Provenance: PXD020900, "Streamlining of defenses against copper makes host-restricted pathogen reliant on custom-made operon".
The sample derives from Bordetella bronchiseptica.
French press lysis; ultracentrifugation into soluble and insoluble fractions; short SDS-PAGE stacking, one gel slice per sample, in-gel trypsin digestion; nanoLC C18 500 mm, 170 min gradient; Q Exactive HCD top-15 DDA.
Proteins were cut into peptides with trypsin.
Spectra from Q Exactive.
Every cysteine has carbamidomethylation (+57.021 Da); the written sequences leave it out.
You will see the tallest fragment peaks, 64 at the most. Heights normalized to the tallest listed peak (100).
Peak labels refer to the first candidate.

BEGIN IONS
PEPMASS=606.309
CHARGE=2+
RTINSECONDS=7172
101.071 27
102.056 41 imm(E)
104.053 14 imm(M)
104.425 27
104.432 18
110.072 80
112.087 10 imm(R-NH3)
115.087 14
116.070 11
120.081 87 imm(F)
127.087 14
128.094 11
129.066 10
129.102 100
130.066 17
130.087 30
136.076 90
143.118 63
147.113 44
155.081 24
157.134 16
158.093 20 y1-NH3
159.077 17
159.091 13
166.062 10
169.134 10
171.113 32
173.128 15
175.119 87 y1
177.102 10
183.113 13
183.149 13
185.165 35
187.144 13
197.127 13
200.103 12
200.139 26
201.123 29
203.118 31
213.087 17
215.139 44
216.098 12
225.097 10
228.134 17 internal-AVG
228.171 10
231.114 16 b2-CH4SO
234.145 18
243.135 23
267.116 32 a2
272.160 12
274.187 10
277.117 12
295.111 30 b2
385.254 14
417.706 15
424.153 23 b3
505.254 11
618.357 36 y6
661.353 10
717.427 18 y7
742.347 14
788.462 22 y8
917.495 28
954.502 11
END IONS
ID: M[Oxidation]FEAVGVTVSR
Confidence: very high
PTMs: oxidation on M1 | Molecular formula: C52H86N14O17S | Bond coverage: 5 of 10 | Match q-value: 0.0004 | Protein's organism: Bordetella bronchiseptica | Residues whose order the peaks leave open: M1-F2, G6-S10